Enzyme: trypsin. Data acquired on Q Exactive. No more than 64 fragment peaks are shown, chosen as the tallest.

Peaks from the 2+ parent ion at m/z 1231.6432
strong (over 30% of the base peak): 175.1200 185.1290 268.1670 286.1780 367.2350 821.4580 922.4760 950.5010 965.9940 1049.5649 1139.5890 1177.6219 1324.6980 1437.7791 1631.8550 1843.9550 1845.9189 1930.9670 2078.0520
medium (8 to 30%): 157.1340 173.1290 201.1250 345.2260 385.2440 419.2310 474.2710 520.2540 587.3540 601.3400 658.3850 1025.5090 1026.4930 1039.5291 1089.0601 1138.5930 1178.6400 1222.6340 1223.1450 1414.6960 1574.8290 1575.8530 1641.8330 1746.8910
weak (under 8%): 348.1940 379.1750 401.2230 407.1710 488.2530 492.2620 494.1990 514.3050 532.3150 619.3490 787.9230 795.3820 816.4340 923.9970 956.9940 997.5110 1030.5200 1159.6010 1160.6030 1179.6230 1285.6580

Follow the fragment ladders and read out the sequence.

For precursor m/z 1231.6432 and charge 2+: neutral mass 2461.272 Da.

Start at 19.018 (water plus a proton) and follow the y series from the C-terminus:
y1 175.1200: +156.1022 = R
y3 345.2260: +170.1060 = a gap that fits A + V, or G + L/I (order open)
y4 474.2710: +129.0450 = E
y5 587.3540: +113.0830 = L/I
y6 658.3850: +71.0310 = A
y7 821.4580: +163.0730 = Y
y8 950.5010: +129.0430 = E
y9 1049.5649: +99.0639 = V
y10 1177.6219: +128.0570 = Q
y11 1324.6980: +147.0761 = F
y12 1437.7791: +113.0811 = L/I
y13 1574.8290: +137.0499 = H
y14 1631.8550: +57.0260 = G
y15 1746.8910: +115.0360 = D
y16 1843.9550: +97.0640 = P
y17 1930.9670: +87.0120 = S
y18 2078.0520: +147.0850 = F
The gap from the last y ion to the whole peptide (MH+) is 384.23, which corresponds to residues not identified by this step

b series read N-terminus first; origin at a proton (1.007):
b2 185.1290: +184.1217 = a gap that fits A + L/I (order open)
b3 286.1780: +101.0490 = T
b4 385.2440: +99.0660 = V
b5 532.3150: +147.0710 = F
b6 619.3490: +87.0340 = S
b(n) 1025.5090: +406.1600 = residues not identified by this step
b(n) 1138.5930: +113.0840 = L/I
b(n) 1285.6580: +147.0650 = F
b(n) 1641.8330: +356.1750 = residues not identified by this step

Together the steps give <gap 184.1217>TVFSPDGHLFQVEYALE<gap 170.1060>R, with each open stretch written as its mass. Each L may be isoleucine.

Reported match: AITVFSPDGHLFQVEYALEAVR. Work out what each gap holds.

- AI: calculated 184.121, observed 184.1217
- AV: calculated 170.106, observed 170.1060
The whole peptide comes to 2461.264 Da, against 2461.272 measured.

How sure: 0.99
Ion assignments:
| m/z | ion |
|---|---|
| 1843.9550 | y16 |
| 1324.6980 | y11 |
| 286.1780 | b3 |
| 367.2350 | b4-H2O |
| 1437.7791 | y12 |
| 922.4760 | y16(2+) |
| 1631.8550 | y14 |
| 1930.9670 | y17 |
| 268.1670 | b3-H2O |
| 965.9940 | y17(2+) |
| 950.5010 | y8 |
| 1177.6219 | y10 |
| 2078.0520 | y18 |
| 1139.5890 | y20(2+) |
| 1049.5649 | y9 |
| 821.4580 | y7 |
| 185.1290 | b2 |
| 175.1200 | y1 |
| 345.2260 | y3 |
| 1223.1450 | precursor-NH3(2+) |
| 1025.5090 | b10 |
| 1574.8290 | y13 |
| 1039.5291 | y18(2+) |
| 658.3850 | y6 |
| 385.2440 | b4 |
| 157.1340 | a2 |
| 587.3540 | y5 |
| 1222.6340 | precursor-H2O(2+) |
| 474.2710 | y4 |
| 1089.0601 | y19(2+) |
| 173.1290 | int TV-CO |
| 1746.8910 | y15 |
| 520.2540 | int PDGHL |
| 201.1250 | int TV |
| 1138.5930 | b11 |
| 601.3400 | b6-H2O |
| 1641.8330 | b15 |
| 619.3490 | b6 |
| 816.4340 | y14(2+) |
| 348.1940 | int TVF |
| 1030.5200 | y18-H2O(2+) |
| 1285.6580 | b12 |
| 997.5110 | a10 |
| 407.1710 | int PDGH |
| 1160.6030 | y10-NH3 |
| 514.3050 | b5-H2O |
| 532.3150 | b5 |
| 787.9230 | y13(2+) |
| 956.9940 | y17-H2O(2+) |
| 1159.6010 | y10-H2O |